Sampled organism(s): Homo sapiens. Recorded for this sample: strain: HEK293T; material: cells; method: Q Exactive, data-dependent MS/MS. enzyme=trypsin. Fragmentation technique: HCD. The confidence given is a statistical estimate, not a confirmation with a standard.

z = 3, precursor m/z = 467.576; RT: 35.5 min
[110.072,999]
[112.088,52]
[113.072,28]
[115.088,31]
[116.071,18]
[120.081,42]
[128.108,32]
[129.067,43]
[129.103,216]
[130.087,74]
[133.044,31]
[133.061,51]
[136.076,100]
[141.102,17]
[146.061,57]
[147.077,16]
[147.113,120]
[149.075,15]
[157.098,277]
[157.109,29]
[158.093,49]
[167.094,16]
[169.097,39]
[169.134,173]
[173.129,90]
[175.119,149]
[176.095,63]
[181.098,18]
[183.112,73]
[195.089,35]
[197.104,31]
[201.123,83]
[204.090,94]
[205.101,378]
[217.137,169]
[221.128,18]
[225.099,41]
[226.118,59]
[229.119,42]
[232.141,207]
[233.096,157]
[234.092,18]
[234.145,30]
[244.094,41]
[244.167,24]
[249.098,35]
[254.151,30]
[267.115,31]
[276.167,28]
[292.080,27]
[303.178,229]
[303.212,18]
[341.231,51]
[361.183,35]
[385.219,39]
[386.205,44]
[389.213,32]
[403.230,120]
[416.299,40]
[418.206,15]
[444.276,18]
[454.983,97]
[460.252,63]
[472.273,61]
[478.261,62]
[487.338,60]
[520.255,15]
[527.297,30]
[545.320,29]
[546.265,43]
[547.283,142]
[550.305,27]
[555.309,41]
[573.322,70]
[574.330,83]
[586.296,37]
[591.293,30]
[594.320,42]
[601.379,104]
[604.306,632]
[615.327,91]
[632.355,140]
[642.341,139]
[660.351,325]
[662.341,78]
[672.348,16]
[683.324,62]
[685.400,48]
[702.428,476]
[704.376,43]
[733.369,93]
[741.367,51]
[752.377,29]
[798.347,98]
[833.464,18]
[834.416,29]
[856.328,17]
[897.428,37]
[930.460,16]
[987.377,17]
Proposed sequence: RALMTSHGSVEGR
P(correct): 99%
Next best: nothing close
Monoisotopic mass: 1399.6990 Da; Matched intensity: 39%; Cleavages seen: 10 of 12; Source protein: Protein ECT2 (ECT2, Q9H8V3); Neutral mass: 1399.706 Da; Order not fixed by the main ion series: R1-L3
Matched peaks: immonium H 110.072, y6 604.306, b6 660.351, y2 232.141, y1 175.119, y5 547.283, a6 632.355, b6-H2O 642.341, b5 573.322, y4 460.252, b4 472.273, immonium R-NH3 112.088, y7 741.367, b3 341.231, y1-NH3 158.093, b5-H2O 555.309, y6-H2O 586.296, y3 361.183, y1-H2O 157.109, a5 545.320, a4 444.276, y3^2 181.098
Probably mixed in: TMTNALRK/2 at m/z 467.76, with y1 147.113, b2 233.096, y3 416.299, y4 487.338, y5 601.379, y6 702.428, y7 833.464